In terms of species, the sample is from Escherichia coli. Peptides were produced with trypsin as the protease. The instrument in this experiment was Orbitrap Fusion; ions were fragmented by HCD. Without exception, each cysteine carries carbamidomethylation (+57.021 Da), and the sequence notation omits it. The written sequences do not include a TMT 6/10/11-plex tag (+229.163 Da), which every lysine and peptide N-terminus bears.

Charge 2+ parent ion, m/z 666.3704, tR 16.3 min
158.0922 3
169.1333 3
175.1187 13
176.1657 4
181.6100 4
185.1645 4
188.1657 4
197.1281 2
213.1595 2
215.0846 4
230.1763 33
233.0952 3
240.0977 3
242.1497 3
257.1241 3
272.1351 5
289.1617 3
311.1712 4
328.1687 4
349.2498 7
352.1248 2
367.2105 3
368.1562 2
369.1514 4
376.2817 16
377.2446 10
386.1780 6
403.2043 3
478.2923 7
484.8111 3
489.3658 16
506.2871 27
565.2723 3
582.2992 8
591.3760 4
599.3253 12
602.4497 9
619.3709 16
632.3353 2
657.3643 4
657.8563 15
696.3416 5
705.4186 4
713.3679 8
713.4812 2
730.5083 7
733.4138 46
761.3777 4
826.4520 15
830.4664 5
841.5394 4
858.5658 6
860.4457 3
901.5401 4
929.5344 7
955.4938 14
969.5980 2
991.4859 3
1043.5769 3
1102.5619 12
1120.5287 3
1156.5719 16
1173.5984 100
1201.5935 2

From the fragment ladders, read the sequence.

In neutral form, the 2+ precursor at m/z 666.3704 has a mass of 1330.726 Da.

y ions, from the C-terminus, starting at water plus a proton (19.018):
y1 175.1187: +156.1009 = R
y2 289.1617: +114.0430 = N
y3 403.2043: +114.0426 = N
y5 599.3253: +196.1210 = possibly P + V (order not shown)
y6 713.3679: +114.0426 = N
y7 826.4520: +113.0841 = L/I
y8 955.4938: +129.0418 = E
The gap from the last y ion to the whole peptide (MH+) is 376.24, which corresponds to F with the terminal +229.16

b series from the N-terminal end, starting value H+ (1.007):
b1 377.2446: +376.2373 = F with the terminal +229.16
b2 506.2871: +129.0425 = E
b3 619.3709: +113.0838 = L/I
b4 733.4138: +114.0429 = N
b5 830.4664: +97.0526 = P
b6 929.5344: +99.0680 = V
b7 1043.5769: +114.0425 = N
Final b -> MH+ less water: 270.15 = possibly N + R (order not shown)

The matched peptide reads FEINPVNNR and has a calculated mass of 1330.720 Da. These steps cannot tell L from I.

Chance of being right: 0.99
Fragment matches: y1-17 at 158.0922; int(PV-28) at 169.1333; y1 at 175.1187; int(PV) at 197.1281; y2-17 at 272.1351; y2 at 289.1617; int(NPV) at 311.1712; a1 at 349.2498; b1 at 377.2446; y3-17 at 386.1780; y3 at 403.2043; a2 at 478.2923; b2 at 506.2871; y5-17 at 582.2992; a3 at 591.3760; y5 at 599.3253; b3 at 619.3709; precursor-18^2 at 657.3643; precursor-17^2 at 657.8563; y6-17 at 696.3416; a4 at 705.4186; y6 at 713.3679; b4 at 733.4138; y7 at 826.4520; b5 at 830.4664; a6 at 901.5401; b6 at 929.5344; y8 at 955.4938; b7 at 1043.5769